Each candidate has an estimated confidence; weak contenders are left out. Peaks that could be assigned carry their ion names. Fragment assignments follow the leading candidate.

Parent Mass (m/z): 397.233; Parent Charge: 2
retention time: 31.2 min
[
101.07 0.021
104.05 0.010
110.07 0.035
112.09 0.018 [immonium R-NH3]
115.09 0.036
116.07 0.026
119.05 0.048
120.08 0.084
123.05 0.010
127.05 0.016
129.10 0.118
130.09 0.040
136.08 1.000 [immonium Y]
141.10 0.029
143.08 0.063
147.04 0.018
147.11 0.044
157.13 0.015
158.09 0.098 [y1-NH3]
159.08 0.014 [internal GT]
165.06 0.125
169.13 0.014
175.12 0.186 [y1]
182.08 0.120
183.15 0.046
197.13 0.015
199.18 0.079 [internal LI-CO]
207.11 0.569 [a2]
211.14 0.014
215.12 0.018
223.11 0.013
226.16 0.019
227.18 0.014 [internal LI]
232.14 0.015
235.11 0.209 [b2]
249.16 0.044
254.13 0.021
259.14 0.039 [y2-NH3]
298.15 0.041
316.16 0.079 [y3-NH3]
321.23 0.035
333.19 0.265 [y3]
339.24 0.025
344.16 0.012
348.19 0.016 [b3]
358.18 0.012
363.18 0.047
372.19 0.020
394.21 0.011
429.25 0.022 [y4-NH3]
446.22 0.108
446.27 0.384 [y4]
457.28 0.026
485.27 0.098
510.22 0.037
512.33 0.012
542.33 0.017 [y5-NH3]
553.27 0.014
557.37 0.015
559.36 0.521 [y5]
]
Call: AYLIGTR
Conf.: likely, 80%
Neutral mass: 792.451 Da

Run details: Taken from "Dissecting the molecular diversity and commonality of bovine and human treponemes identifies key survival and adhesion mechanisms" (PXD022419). The sample: organism: Treponema pedis; material: cell pellet. Peptides were generated by digestion with trypsin. What were the spectra measured on? Q Exactive.